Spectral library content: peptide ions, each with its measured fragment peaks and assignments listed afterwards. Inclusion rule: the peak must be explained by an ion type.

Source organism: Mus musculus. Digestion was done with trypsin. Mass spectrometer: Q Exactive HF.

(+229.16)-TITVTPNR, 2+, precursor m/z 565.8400
112.087 15 immonium R-NH3
158.093 16 y1-NH3
175.119 64 y1
199.108 7 internal TP
201.124 7 internal TV
212.104 24 internal PN
230.171 100 whole tag
272.136 20 y2-NH3
303.223 20 a1
331.218 42 b1
369.189 49 y3-NH3
386.215 20 y3
416.308 10 a2
444.303 27 b2
470.237 10 y4-NH3
487.264 10 y4
527.341 18 b3-H2O
545.351 63 b3
586.333 8 y5
616.424 11 a4
626.409 12 b4-H2O
644.419 36 b4
687.380 18 y6
717.473 5 a5
727.458 10 b5-H2O
745.468 25 b5
800.464 16 y7
How sure: very high, 99%

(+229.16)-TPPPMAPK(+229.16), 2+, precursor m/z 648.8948
167.118 5 internal PP-CO
195.113 10 internal PP
201.106 9 internal PM-CO
229.101 11 internal PM
230.171 83 whole tag
300.138 11 internal PMA
303.223 34 a1
326.154 7 internal PPM
331.218 32 b1
376.276 23 y1
386.734 11 y5^2
397.191 14 internal PPMA
423.207 7 internal PPPM
428.271 1 b2
435.260 35 y6^2
473.329 100 y2
483.787 6 y7^2
494.244 13 internal PPPMA
544.367 28 y3
675.408 13 y4
772.461 42 y5
869.514 32 y6
966.567 13 y7
How sure: very high, 99%

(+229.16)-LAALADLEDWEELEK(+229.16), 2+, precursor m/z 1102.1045
159.092 5 immonium W
185.129 2 internal AL
201.124 2 internal DL-CO
229.119 2 internal DL
230.171 100 whole tag
243.135 2 internal LE
256.166 3 internal AAL
300.156 3 internal LAD
302.114 2 internal DW
315.260 23 a1
316.130 2 internal WE
343.255 36 b1
358.162 2 internal DLE
371.193 2 internal ALAD
376.276 38 y1
386.297 9 a2
414.292 44 b2
457.335 8 a3
485.329 51 b3
487.309 2 y2-H2O
505.320 17 y2
570.420 5 a4
598.414 20 b4
618.404 14 y3
669.453 11 b5
729.435 2 y4-H2O
747.447 8 y4
784.479 38 b6
876.488 5 y5
897.563 5 b7
1026.610 4 b8
1062.569 10 y6
1141.634 12 b9
1177.599 4 y7
1288.631 2 y8-H2O
1327.711 2 b10
1419.714 4 y9
How sure: very high, 99%